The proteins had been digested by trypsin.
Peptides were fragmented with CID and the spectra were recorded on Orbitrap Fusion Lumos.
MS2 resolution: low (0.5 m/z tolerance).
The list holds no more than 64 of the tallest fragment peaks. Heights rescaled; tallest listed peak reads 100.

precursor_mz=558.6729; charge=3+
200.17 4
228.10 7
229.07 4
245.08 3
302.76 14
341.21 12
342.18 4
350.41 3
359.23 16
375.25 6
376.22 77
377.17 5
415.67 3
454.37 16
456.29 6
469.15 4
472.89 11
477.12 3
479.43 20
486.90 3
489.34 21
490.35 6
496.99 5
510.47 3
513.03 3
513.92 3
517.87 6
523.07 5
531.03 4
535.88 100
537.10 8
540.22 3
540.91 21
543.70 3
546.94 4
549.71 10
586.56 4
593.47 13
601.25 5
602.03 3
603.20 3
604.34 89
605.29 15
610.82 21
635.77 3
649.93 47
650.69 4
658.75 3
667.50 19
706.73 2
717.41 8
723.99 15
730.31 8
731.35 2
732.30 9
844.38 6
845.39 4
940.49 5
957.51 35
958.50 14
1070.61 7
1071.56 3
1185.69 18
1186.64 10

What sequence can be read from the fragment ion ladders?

The precursor, m/z 558.6729 with charge state 3+, has neutral mass 1672.997 Da.

The y-ion series, read from the C-terminus, with a start of 19.018 (water plus a proton):
y1 376.22: +357.20 = K(+229.16)
y2 489.34: +113.12 = L/I
y3 604.34: +115.00 = D
y4 717.41: +113.07 = L/I
From the final y ion to the full peptide (MH+): 956.59 = residues left unassigned

From a start of one proton (1.007), the b ions read from the N-terminal end:
b2 228.10: +227.09 = a gap that may be A + R, or L/I + N, or Q + V (this step gives no order)
b3 341.21: +113.11 = L/I
b4 454.37: +113.16 = L/I
b5 601.25: +146.88 = F
b6 730.31: +129.06 = E
b7 844.38: +114.07 = N
b8 957.51: +113.13 = L/I
b9 1070.61: +113.10 = L/I
b10 1185.69: +115.08 = D
Remaining mass between the last b ion and MH+ - H2O: 470.30 = a gap that may be K(+229.16) + L/I (this step gives no order)

Result: [gap 227.09]LLFENLLDLK[TMT6plex], incomplete where a mass is shown. I and L are not distinguished.

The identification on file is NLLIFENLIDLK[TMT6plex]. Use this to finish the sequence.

Gap 227.09 -> NL (227.127)
Peptide mass: 1672.997 Da (calculated).

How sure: 99%
Fragment ions:
200.17,a2+
228.10,b2+
302.76,y3++
341.21,b3+
359.23,y1-NH3+ or y4++
376.22,y1+
377.17,y1+ 13C
454.37,b4+
472.89,y6++
479.43,b8++
489.34,y2+
490.35,y2+ 13C
535.88,b9++
593.47,b10++
601.25,b5+
604.34,y3+
605.29,y3+ 13C
610.82,y8++
649.93,b11++
667.50,y9++
717.41,y4+
723.99,y10++
730.31,b6+
731.35,b6+ 13C
844.38,b7+
845.39,b7+ 13C
940.49,b8-NH3+
957.51,b8+
958.50,b8+ 13C
1070.61,b9+
1071.56,b9+ 13C
1185.69,b10+
1186.64,b10+ 13C